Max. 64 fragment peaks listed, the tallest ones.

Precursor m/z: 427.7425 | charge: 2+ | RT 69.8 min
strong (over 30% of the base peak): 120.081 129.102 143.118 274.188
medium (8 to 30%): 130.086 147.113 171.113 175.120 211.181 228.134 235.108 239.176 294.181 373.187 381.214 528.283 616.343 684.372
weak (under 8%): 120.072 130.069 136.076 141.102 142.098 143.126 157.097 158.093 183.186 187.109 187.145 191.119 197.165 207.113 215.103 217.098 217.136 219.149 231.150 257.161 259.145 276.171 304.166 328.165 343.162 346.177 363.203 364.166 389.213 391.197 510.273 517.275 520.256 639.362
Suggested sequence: GLGVFSFK, probability 99%
Modifications: none; Formula: C42H63N9O10; Calculated mass: 853.4698 Da; Share of listed intensity explained: 69%; Backbone bonds with an ion: 6 of 7; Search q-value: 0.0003; Protein: Citrate lyase, beta subunit (citE, Q73M77); Stretches of unproven order: G1-L2
Fragment matches:
immonium F 120.08
y1-H2O 129.10
y1-NH3 130.09
a2 143.12
y1 147.11
int(GV) 157.10
b2 171.11
int(FS-CO) 207.11
int(FS-H2O) 217.10
b3 228.13
int(FS) 235.11
y2-H2O 276.17
y2 294.18
int(GVF) 304.17
y3-H2O 363.20
y3 381.21
int(GVFS) 391.20
y4-H2O 510.27
y4 528.28
y6 684.37

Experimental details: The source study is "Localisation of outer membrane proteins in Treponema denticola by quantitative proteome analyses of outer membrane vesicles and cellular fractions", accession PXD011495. This one is from Treponema denticola ATCC 35405. Experimental condition: strain: ATCC 35405. Proteins were subjected to digestion with trypsin. Instrument: Q Exactive, HCD.